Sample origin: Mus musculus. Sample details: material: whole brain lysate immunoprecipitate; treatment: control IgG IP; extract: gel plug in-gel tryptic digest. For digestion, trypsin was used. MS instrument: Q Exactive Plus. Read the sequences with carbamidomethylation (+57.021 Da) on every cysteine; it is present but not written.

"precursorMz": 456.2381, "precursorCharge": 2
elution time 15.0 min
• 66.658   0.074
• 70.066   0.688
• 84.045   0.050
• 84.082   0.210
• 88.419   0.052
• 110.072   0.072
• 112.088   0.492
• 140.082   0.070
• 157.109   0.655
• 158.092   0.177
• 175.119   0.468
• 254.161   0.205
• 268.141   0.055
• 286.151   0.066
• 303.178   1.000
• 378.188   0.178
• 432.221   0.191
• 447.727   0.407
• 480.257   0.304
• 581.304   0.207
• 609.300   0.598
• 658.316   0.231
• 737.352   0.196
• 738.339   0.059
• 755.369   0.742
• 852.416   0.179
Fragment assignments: 175.12 = y1 | 303.18 = y2 | 432.22 = y3 | 658.32 = y5 | 755.37 = y6 | 378.19 = y6^2 | 254.16 = b2 | 480.26 = b4 | 609.30 = b5 | 737.35 = b6 | 157.11 = y1-H2O | 158.09 = y1-NH3 | 286.15 = y2-NH3 | 738.34 = y6-NH3 | 581.30 = a5 | 447.73 = p-NH3^2 | 70.07 = immonium P | 84.05 = immonium E-H2O | 112.09 = immonium R-NH3
What it could be:
1) RPPEEQR (prob. 99%)
Mods: none | Chemical formula: C37H62N14O13 | Theoretical neutral mass: 910.4621 Da | Precursor mass error: -0.5 ppm | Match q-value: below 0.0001 | Species: Mus musculus